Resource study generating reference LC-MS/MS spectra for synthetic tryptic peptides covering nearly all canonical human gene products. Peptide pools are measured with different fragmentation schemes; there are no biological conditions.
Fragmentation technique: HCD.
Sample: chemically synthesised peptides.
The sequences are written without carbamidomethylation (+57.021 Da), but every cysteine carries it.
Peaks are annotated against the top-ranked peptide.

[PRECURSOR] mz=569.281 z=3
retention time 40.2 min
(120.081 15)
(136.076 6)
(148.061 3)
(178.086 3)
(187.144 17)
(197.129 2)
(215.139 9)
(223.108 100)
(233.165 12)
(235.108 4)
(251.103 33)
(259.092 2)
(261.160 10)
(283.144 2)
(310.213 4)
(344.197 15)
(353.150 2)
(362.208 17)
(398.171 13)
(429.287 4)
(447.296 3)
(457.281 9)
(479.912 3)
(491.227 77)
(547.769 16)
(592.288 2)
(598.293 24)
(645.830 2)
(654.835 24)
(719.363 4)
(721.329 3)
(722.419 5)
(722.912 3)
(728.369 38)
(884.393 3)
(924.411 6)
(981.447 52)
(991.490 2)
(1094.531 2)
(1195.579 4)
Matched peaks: 592.288 -> y4, 721.329 -> y5, 884.393 -> y6, 981.447 -> y7, 491.227 -> y7(2+), 1094.531 -> y8, 547.769 -> y8(2+), 1195.579 -> y9, 598.293 -> y9(2+), 654.835 -> y10(2+), 728.369 -> y11(2+), 251.103 -> b2, 398.171 -> b3, 645.830 -> y10-H2O(2+), 719.363 -> y11-H2O(2+), 223.108 -> a2, 187.144 -> internal LT-CO, 197.129 -> internal LT-H2O, 215.139 -> internal LT, 233.165 -> internal FL-CO, 259.092 -> internal EE, 261.160 -> internal FL, 344.197 -> internal FLT-H2O, 362.208 -> internal FLT, 120.081 -> imm(F), 136.076 -> imm(Y)
Interpretation: SYFLTIPYEECKR
Confidence in the match: 0.99
Molecular formula: C78H116N18O23S; Monoisotopic mass: 1704.8181 Da; Explained intensity: 90%; Bond coverage: 8 of 12; Neutral mass: 1704.821 Da